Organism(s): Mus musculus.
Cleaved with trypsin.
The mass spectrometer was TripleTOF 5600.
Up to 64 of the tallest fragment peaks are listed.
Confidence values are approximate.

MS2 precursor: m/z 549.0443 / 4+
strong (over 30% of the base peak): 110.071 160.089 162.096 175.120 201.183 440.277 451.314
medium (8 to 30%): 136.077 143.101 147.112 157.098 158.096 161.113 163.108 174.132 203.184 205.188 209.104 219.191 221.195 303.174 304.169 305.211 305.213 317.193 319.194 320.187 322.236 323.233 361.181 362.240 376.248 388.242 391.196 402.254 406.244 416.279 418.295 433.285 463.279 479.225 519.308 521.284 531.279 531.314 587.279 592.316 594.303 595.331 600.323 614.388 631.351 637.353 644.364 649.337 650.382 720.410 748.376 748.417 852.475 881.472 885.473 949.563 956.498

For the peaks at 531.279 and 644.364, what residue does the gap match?
The gap is 113.085, which matches leucine or isoleucine (L/I), residue mass 113.084.

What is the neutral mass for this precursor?
Result 2192.148 Da; calc: (m/z − 1.00728) × 4.

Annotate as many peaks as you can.
H immonium = 110.071, y1 = 175.120, y2 = 303.174, tag ion = 305.211, b2 = 521.284, y4 = 531.279, b3 = 592.316, y5 = 644.364, b4 = 649.337, a5 = 720.410, b5 = 748.417, y7 = 852.475, b6 = 885.473, b7 = 956.498

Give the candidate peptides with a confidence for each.
- [iTRAQ8plex]-TDAGVHALSNAAHLDIQR, near certain, 99%